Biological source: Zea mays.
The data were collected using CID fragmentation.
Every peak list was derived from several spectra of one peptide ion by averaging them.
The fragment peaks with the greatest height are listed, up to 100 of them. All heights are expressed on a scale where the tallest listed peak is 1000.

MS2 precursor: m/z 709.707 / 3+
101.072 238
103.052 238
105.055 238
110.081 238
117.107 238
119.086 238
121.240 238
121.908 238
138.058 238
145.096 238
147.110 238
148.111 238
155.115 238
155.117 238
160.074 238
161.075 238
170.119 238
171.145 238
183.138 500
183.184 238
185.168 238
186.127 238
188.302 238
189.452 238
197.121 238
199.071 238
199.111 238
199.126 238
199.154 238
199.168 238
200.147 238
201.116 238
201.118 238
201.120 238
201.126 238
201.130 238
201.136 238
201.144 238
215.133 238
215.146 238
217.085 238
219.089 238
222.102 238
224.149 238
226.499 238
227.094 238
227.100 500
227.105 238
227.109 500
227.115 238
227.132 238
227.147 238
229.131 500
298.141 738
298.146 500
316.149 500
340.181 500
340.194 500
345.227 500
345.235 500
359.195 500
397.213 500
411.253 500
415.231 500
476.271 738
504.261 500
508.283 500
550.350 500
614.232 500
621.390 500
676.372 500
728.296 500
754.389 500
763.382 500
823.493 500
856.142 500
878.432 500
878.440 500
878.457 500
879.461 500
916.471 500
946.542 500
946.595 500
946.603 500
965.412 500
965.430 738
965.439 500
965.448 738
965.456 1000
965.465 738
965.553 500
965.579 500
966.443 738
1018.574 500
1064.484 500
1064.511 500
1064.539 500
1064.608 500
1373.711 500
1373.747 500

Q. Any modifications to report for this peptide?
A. Modifications to report: none.

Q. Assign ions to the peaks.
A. y1 +K 147.110, y4 +SIE 476.271, y7 +SAE 763.382, y9 +SD 965.439, y10 +V 1064.511, y13 +PLV 1373.711, b3 +VES 316.149, b7 754.389, b3-H2O 298.141, b4-H2O 397.213, b9-H2O 946.542, a2 201.126

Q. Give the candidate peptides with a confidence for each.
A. VESVPELPLVVSDSAESIEK (confidence 0.99)

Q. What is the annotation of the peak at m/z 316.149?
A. m/z 316.149 is labelled b3, which refers to the first 3 residues (VES), charge 1+.

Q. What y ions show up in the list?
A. y1, y4, y7, y9, y10 and y13.

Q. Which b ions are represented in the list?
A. b3 and b7.